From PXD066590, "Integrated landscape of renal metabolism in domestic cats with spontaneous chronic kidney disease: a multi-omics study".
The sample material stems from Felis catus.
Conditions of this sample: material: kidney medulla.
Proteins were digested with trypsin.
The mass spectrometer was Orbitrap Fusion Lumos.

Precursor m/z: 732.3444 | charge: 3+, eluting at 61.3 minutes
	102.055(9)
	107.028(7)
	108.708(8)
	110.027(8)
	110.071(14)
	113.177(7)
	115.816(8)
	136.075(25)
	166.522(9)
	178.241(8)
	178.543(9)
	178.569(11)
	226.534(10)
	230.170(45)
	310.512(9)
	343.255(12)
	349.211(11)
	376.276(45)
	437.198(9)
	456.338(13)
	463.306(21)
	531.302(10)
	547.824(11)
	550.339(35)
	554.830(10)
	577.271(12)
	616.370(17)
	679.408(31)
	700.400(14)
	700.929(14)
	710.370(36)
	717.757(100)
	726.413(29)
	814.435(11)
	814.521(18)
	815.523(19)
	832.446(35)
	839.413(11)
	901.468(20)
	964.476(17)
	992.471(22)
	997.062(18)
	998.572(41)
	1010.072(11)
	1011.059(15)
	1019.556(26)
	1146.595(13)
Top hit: [TMT6plex]-LLC[Carbamidomethyl]SEC[Carbamidomethyl]YSNEC[Carbamidomethyl]SSK[TMT6plex]
Assignment confidence: almost certain
Mods: a TMT 6/10/11-plex tag on the N-terminus, carbamidomethylation on C3, carbamidomethylation on C6, carbamidomethylation on C11 and a TMT 6/10/11-plex tag on K14; Molecular formula: C84[13C]8H149N21[15N]2O32S3; Calculated mass: 2194.0110 Da; Precursor mass error: +0.2 ppm; Matched intensity: 40%; Source protein: Four and a half LIM domains protein 5 (FHL5, A0ABI7WVK2); Protein positions: 102-115; Neutral mass: 2194.011 Da; Order not shown by the fragments: S4-E5, Y7-N9
Peak labels: 376.28 y1, 463.31 y2, 550.34 y3, 710.37 y4, 839.41 y5, 343.26 b1, 456.34 b2, 616.37 b3, 832.45 b5, 992.47 b6, 814.44 b5-H2O, 964.48 a6, 102.06 immonium E, 136.08 immonium Y, 230.17 tag ion